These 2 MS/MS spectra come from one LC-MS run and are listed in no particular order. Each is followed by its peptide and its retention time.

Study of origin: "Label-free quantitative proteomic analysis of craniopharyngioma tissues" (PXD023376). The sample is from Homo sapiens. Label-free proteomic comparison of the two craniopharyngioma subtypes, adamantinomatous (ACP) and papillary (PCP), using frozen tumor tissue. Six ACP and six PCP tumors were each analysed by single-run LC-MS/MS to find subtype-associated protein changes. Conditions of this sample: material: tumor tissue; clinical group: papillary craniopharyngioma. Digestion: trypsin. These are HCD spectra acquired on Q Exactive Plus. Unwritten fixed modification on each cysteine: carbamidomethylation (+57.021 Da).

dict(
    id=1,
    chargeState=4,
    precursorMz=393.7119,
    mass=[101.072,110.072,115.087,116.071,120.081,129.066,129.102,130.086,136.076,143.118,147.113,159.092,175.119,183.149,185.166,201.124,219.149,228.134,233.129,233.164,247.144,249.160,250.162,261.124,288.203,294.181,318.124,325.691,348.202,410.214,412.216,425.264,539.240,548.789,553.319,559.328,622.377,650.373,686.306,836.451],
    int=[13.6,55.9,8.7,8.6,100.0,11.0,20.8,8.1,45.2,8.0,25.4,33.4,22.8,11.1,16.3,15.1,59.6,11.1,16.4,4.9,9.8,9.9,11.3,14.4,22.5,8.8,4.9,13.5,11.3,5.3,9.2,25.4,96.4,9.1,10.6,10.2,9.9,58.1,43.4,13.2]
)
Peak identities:
101.072	a2
110.072	immonium H
129.066	b2
136.076	immonium Y
159.092	immonium W
175.119	y1
288.203	y2
325.691	y5++
348.202	int(PLH)
410.214	y6-NH3++
425.264	y3
548.789	y8++
553.319	y4
650.373	y5
836.451	y6
Suggested sequence: AGPLHPYWPQHLR
ID confidence: 99%
RT: 48.2 min

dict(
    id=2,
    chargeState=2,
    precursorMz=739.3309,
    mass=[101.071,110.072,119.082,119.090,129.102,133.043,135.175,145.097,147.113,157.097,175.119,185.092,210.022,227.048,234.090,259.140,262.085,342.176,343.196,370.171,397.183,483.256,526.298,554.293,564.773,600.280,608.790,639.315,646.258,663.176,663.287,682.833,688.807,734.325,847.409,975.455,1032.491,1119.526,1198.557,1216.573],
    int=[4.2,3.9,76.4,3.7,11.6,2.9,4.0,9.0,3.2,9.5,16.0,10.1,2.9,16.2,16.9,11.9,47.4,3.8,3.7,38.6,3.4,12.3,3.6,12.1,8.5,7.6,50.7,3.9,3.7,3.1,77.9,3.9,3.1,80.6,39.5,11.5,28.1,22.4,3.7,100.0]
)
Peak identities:
101.071	immonium Q
133.043	immonium C(cam)
157.097	int(PS-CO)
175.119	y1
185.092	int(PS)
234.090	a2
262.085	b2
370.171	int(PSGQ)
483.256	int(PSGQI)
554.293	int(PSGQIA)
600.280	y12-NH3++
608.790	y12++
646.258	y6-NH3
663.287	y6
688.807	y13++
734.325	y7
847.409	y8
1032.491	y10
1119.526	y11
1198.557	y12-H2O
1216.573	y12
Suggested sequence: TCPSGQIAPSCGSR
ID confidence: 99%
RT: 24.6 min